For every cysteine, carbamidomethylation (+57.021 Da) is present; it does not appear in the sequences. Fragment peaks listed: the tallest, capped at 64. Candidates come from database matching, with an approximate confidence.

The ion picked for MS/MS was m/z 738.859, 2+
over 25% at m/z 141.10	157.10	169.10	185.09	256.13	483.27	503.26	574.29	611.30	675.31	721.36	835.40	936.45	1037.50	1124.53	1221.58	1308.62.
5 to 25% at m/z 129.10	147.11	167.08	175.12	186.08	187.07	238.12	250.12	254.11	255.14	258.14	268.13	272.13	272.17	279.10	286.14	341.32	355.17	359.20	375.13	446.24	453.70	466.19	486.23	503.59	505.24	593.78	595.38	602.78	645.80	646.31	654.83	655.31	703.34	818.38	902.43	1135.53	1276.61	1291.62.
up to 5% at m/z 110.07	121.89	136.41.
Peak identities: 141.10 (a2), 157.10 (internal PS-CO), 167.08 (internal PS-H2O), 169.10 (b2), 175.12 (y1), 185.09 (internal PS), 238.12 (b3-H2O), 255.14 (y2-NH3), 256.13 (b3), 268.13 (internal PST-H2O), 272.17 (y2), 286.14 (internal PST), 359.20 (y3), 446.24 (y4), 486.23 (y5-NH3), 503.26 (y5), 574.29 (y6), 611.30 (y12^2), 645.80 (y13-H2O^2), 646.31 (y13-H2O^2 isotope), 703.34 (y14^2), 721.36 (y7), 818.38 (y8-NH3), 835.40 (y8), 936.45 (y9), 1037.50 (y10), 1124.53 (y11), 1221.58 (y12), 1308.62 (y13)
Sequences that fit:
* APSPSTTNFAGSSPR (99%)
Formula: C62H97N19O23
Theoretical neutral mass: 1475.7005 Da
Bonds covered: 14 of 14
Neutral mass: 1475.703 Da

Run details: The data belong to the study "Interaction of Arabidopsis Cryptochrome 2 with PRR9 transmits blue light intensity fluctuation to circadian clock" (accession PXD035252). Sample from Arabidopsis thaliana. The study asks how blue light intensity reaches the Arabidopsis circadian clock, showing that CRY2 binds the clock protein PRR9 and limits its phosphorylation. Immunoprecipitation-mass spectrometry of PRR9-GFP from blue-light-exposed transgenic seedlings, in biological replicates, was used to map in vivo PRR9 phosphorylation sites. Recorded for this sample: genotype: PRR9:PRR9-GFP transgenic; material: seedlings; treatment: blue light 40 µmol m-2 s-1; time: 5 h blue light from ZT0 (ZT5); medium: MS medium with 3% sucrose; extract: GFP-Trap immunoprecipitation of PRR9-GFP, on-bead trypsin digest. Enzyme used for proteolysis: trypsin. Run on Orbitrap Fusion Lumos, fragmented with HCD.